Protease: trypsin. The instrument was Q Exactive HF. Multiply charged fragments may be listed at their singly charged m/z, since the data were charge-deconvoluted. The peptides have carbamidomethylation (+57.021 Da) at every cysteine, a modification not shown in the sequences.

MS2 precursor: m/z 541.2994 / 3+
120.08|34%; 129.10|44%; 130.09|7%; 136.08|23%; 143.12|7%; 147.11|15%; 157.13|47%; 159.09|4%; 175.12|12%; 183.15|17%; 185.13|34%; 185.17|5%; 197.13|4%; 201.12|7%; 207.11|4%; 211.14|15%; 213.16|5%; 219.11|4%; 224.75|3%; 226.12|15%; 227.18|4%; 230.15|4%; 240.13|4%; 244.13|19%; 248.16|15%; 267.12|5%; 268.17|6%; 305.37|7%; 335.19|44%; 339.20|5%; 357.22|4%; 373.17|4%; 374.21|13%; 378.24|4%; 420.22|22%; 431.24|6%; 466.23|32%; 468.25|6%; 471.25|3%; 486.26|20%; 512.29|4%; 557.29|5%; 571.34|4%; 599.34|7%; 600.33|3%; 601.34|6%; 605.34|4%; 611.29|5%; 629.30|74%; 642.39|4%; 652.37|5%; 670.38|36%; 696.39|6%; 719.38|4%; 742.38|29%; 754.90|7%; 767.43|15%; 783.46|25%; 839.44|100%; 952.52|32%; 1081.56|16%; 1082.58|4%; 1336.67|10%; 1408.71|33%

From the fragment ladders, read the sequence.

Precursor neutral mass is 1620.876 Da (m/z 541.2994, charge state 3+).

y series, read from the C-terminus, starting from water plus a proton (19.018):
y1 147.11: +128.09 = K
y2 248.16: +101.05 = T
y3 335.19: +87.03 = S
y4 466.23: +131.04 = M
y5 629.30: +163.07 = Y
y6 742.38: +113.08 = L/I
y7 839.44: +97.06 = P
y8 952.52: +113.08 = L/I
y9 1081.56: +129.04 = E
From the end of the y ladder to the whole peptide (MH+): 540.32 = a stretch that the mass alone does not identify

In the b series, reading runs from the N-terminus and begins at a proton (1.007):
b2 185.13: +184.12 = perhaps A + L/I (order unknown)
b(n) 670.38: +485.25 = a stretch that the mass alone does not identify
b(n) 783.46: +113.08 = L/I

From b 185.13, y 1081.56 and the neutral mass: 356.20 = a stretch that the mass alone does not identify

Partial sequence: [gap 184.12][gap 356.20]ELPLYMSTK. Mass does not tell L from I, so L stands for either.

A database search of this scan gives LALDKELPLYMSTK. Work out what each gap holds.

LA accounts for the 184.12 gap (calc. 184.121).
LDK accounts for the 356.20 gap (calc. 356.206).
The whole peptide comes to 1620.880 Da, against 1620.876 measured.

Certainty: 0.99
Identified fragments: [(129.10, "y1-H2O"), (130.09, "y1-NH3"), (136.08, "imm(Y)"), (147.11, "y1"), (157.13, "a2"), (159.09, "y3-H2O++"), (183.15, "internal-LP-CO"), (185.13, "b2"), (211.14, "internal-LP"), (230.15, "y2-H2O"), (244.13, "internal-DK"), (248.16, "y2"), (335.19, "y3"), (373.17, "internal-DKE"), (374.21, "internal-PLY"), (420.22, "y7++"), (466.23, "y4"), (468.25, "y8-NH3++"), (486.26, "internal-LDKE"), (611.29, "y5-H2O"), (629.30, "y5"), (642.39, "a6"), (652.37, "b6-H2O"), (670.38, "b6"), (719.38, "y12++"), (742.38, "y6"), (754.90, "y13++"), (783.46, "b7"), (839.44, "y7"), (952.52, "y8"), (1081.56, "y9")]